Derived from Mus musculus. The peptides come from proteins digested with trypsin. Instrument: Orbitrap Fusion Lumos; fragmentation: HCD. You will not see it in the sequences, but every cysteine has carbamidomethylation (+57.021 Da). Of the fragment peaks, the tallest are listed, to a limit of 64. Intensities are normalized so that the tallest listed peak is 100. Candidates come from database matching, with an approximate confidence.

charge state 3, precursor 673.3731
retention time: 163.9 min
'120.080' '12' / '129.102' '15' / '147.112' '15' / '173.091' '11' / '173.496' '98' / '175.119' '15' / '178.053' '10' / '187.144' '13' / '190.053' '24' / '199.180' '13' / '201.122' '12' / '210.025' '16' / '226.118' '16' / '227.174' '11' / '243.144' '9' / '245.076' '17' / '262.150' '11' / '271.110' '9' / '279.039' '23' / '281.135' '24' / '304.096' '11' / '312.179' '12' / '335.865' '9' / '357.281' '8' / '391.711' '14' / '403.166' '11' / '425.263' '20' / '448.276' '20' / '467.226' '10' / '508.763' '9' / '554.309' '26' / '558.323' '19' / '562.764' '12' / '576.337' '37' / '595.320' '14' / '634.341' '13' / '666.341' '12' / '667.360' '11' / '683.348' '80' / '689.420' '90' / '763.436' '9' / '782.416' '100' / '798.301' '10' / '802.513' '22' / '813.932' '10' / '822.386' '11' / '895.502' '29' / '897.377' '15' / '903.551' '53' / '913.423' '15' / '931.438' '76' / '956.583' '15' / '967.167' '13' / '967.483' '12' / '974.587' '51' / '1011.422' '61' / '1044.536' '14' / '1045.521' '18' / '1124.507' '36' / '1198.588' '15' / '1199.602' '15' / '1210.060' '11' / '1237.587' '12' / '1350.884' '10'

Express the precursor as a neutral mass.
Mass (neutral) 2017.097 Da, computed as (m/z − 1.00728) × 3.

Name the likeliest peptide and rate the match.
NKTLTEDEIATILQSTLK 99%

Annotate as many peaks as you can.
y(1) 147.112; y(4) 448.276; y(5) 576.337; y(6) 689.420; y(7) 802.513; y(8) 903.551; y(9) 974.587; b(2) 243.144; b(5) 558.323; b(8) 931.438; y(1)-H2O 129.102; y(9)-H2O 956.583; b(2)-NH3 226.118; b(8)-H2O 913.423; b(11)-H2O 1198.588; precursor-H2O+++ 667.360; b(11)-H2O iso1 1199.602

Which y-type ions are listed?
y1, y4, y5, y6, y7, y8 and y9.